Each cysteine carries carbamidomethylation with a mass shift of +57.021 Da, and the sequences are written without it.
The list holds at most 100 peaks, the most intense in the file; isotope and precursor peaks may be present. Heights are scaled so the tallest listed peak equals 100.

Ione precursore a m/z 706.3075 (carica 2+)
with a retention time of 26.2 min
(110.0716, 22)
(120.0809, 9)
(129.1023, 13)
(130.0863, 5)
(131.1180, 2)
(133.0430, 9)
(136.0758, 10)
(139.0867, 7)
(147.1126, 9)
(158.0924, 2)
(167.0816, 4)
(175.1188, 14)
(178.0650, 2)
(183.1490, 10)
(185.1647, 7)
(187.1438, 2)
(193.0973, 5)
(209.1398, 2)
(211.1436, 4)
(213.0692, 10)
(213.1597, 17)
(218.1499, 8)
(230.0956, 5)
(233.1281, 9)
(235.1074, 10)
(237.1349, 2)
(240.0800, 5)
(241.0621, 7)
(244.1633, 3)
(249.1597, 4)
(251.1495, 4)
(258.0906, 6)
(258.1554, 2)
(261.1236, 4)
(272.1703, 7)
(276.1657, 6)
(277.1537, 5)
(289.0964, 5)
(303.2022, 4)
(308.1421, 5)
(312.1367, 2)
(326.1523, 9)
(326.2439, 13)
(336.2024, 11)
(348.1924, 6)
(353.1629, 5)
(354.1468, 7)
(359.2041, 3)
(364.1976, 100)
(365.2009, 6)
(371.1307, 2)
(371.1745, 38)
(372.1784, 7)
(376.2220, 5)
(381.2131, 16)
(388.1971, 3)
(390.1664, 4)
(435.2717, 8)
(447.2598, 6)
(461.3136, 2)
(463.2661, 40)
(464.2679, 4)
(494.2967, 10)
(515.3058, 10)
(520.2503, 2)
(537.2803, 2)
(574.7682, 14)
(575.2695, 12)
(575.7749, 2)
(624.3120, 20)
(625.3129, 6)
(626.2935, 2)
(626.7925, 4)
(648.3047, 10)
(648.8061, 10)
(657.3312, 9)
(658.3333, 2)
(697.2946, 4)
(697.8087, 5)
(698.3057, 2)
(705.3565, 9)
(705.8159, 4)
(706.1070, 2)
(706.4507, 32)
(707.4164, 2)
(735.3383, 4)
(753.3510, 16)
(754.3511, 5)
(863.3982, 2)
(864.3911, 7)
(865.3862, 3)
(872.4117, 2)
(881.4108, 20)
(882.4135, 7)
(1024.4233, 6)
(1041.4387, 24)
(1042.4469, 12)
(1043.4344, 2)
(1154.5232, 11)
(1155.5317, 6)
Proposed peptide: CPLCQESNFTR
Probability correct: 99%
Theoretical neutral mass: 1410.6020 Da; Matched intensity: 31%; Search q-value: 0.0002; Protein's organism: Homo sapiens; Measured neutral mass: 1410.600 Da; Residues whose order the peaks leave open: N8-F9
Peak identities:
imm. F: 120.08
a1: 133.04
y1-NH3: 158.09
y1: 175.12
a2: 230.10
b2-H2O: 240.08
b2: 258.09
y2-H2O: 258.16
y2: 276.17
b3-H2O: 353.16
b3: 371.17
b3 iso1: 372.18
y4-NH3: 520.25
y4: 537.28
y5: 624.31
y5 iso1: 625.31
y10²⁺: 626.29
precursor-H2O²⁺: 697.29
y6-H2O: 735.34
y6: 753.35
y6 iso1: 754.35
y7-H2O: 863.40
y7-NH3: 864.39
y7: 881.41
y7 iso1: 882.41
y8-NH3: 1024.42
y8: 1041.44
y8 iso1: 1042.45
y9: 1154.52
y9 iso1: 1155.53

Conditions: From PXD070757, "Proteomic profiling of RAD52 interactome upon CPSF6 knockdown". Derived from Homo sapiens. Recorded for this sample: strain: HEK293T; material: cells; genotype: control shRNA; extract: anti-FLAG immunoprecipitation. Protein cleavage by trypsin. Fragmentation by HCD; spectra measured on Q Exactive.